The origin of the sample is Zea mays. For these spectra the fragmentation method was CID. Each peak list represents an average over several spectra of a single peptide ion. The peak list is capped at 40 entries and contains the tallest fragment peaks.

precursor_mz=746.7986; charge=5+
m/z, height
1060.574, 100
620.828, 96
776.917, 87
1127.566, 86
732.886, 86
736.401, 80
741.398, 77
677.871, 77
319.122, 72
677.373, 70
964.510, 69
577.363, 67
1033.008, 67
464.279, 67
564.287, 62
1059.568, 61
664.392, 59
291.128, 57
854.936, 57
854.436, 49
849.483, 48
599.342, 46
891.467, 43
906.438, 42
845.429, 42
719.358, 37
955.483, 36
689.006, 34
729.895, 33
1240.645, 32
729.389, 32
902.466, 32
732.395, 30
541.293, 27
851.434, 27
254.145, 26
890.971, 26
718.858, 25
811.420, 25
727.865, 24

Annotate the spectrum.
599.34 [y5+]; 736.40 [y6+ +H]; 849.48 [y7+ +L]; 964.51 [y8+ +D]; 1127.57 [y9+ +Y]; 564.29 [y9++]; 1240.65 [y10+ +I]; 620.83 [y10++]; 677.37 [y11++ +L]; 741.40 [y12++ +Q]; 776.92 [y13++ +A]; 890.97 [y15++ +DL]; 955.48 [y16++ +E]; 254.15 [b3+ +PGV]; 464.28 [b5+ +PL]; 577.36 [b6+ +I]; 664.39 [b7+ +S]; 729.39 [b14++]; 854.44 [b16++ +YS]; 1033.01 [b19++ +IED]; 689.01 [b19+++]; 732.40 [y12-H2O++]; 732.89 [y12-NH3++]; 845.43 [b16-H2O++]; 677.87 [y11++ iso1]; 729.90 [b14++ iso1]; 854.94 [b16++ iso1]; 891.47 [y15++ iso1]

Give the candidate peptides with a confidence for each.
- PGVPLISPPPHHDIYSIEDLAQLIYDLHQINPK: very high

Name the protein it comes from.
Ferredoxin-dependent glutamate synthase, chloroplastic (GLSF, P23225), residues 1088 to 1120.